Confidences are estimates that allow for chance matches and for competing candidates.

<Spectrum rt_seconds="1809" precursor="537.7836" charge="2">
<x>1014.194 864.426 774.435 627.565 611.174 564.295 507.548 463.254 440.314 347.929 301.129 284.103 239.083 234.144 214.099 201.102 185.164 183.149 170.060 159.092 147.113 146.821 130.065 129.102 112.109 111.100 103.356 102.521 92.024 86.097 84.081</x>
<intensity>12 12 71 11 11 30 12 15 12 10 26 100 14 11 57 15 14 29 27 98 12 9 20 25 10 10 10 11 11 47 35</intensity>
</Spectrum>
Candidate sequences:
- WNPITGTASK [99%]
Formula: C48H75N13O15
Calculated mass: 1073.5506 Da
Intensity explained: 60%
Order taken from the database: W1-N2, P3-I4, G6-A8
Peak annotations:
* 147.113 = y1
* 234.144 = y2
* 463.254 = y5
* 564.295 = y6
* 774.435 = y8
* 301.129 = b2
* 129.102 = y1-H2O
* 284.103 = b2-NH3
* 84.081 = imm. K-NH3
* 86.097 = imm. L/I
* 159.092 = imm. W

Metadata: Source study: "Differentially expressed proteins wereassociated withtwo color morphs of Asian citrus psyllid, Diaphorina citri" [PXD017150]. The sample originates from Diaphorina citri. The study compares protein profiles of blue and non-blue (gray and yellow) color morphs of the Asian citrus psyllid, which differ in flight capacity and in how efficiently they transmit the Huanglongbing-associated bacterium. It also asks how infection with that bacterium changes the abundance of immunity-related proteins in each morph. Whole psyllids cryoground, TCA/acetone precipitation, urea/TEAB resuspension, DTT reduction, MMTS alkylation, trypsin digestion, MCX SPE cleanup; LC-MS/MS on a Q Exactive. The proteins were cleaved with trypsin. Tandem mass spectra were obtained on Q Exactive.